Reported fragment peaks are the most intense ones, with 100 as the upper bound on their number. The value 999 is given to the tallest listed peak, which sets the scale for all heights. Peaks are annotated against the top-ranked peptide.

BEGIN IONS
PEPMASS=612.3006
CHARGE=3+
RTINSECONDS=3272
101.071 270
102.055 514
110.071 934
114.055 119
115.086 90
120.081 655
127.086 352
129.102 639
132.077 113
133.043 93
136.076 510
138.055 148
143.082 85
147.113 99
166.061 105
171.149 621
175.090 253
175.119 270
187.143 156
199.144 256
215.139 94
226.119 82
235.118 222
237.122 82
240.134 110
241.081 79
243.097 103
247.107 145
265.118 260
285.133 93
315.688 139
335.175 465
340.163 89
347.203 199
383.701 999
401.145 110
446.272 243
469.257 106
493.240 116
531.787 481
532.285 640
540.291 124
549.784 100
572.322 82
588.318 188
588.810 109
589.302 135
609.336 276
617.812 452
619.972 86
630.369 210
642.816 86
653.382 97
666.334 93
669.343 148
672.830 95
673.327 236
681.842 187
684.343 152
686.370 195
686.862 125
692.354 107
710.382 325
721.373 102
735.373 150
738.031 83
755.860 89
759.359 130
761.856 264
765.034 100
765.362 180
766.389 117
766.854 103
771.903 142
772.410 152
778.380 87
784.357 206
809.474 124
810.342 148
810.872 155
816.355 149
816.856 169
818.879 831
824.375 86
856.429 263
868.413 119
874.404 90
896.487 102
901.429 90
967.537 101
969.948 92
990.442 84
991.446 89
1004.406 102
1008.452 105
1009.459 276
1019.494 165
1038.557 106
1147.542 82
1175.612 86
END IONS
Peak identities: y1 175.119, y5 630.369, y5++ 315.688, y9++ 531.787, y10++ 589.302, y11++ 617.812, y12++ 681.842, y13++ 761.856, y14++ 818.879, y15++ 868.413, b2 199.144, y12-NH3++ 673.327, a2 171.149, immonium Q 101.071, immonium E 102.055, immonium F 120.081, immonium C(cam) 133.043, y9++ isotope 532.285
Top hit: VVNC[Carbamidomethyl]QGN[Deamidated]AVFDGELRR
Est. probability: 95%
Runners-up: -
Modified residues: carbamidomethylation on C4 and deamidation on N7
Chemical formula: C76H123N25O26S
Calculated mass: 1833.8792 Da
Mass error: +0.4 ppm
Explained intensity: 31%
Bonds covered: 9 of 15
Neutral mass: 1833.880 Da
Residues the ladder does not order: A8-D11, G12-R15

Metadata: The sample: material: tempeh; extract: SDS lysate, S-Trap tryptic peptides. The peptides come from proteins digested with trypsin. Note that the data were acquired on Orbitrap Exploris 480 with HCD fragmentation.